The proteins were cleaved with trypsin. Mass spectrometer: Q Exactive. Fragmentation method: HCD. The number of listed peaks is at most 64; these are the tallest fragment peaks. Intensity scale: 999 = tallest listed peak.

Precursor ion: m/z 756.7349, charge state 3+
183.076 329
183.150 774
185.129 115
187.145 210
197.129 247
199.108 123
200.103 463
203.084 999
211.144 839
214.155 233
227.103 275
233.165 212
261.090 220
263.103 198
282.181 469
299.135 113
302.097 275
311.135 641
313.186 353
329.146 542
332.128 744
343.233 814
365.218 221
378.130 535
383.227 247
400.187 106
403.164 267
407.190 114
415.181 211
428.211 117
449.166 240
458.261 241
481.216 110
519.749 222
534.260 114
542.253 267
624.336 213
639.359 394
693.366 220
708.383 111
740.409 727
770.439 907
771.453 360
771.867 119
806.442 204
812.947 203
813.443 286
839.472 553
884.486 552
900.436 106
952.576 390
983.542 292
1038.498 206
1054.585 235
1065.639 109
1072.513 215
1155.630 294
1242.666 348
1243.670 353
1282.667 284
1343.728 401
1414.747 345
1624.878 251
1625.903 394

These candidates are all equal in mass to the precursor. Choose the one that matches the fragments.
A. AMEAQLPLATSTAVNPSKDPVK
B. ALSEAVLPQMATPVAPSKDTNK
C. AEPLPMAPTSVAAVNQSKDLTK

A, namely AMEAQLPLATSTAVNPSKDPVK. b and y ion matches: 15 for A, 1 for B and 0 for C.

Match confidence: near certain, 99%
Peaks accounted for:
- y3, 343.233
- y4, 458.261
- y7, 770.439
- y8, 884.486
- y9, 983.542
- y10, 1054.585
- y11, 1155.630
- y12, 1242.666
- y13, 1343.728
- y14, 1414.747
- y16, 1624.878
- y16^2, 812.947
- b2, 203.084
- b3, 332.128
- b4, 403.164
- internal-PLA, 282.181
- internal-NPS, 299.135
- internal-EAQ-18, 311.135
- internal-AQL, 313.186
- internal-EAQ, 329.146
- internal-PLAT, 383.227
- internal-PSKD, 428.211
- internal-PSKDPV, 624.336
- y16^2 M+1, 813.443
- y12 M+1, 1243.670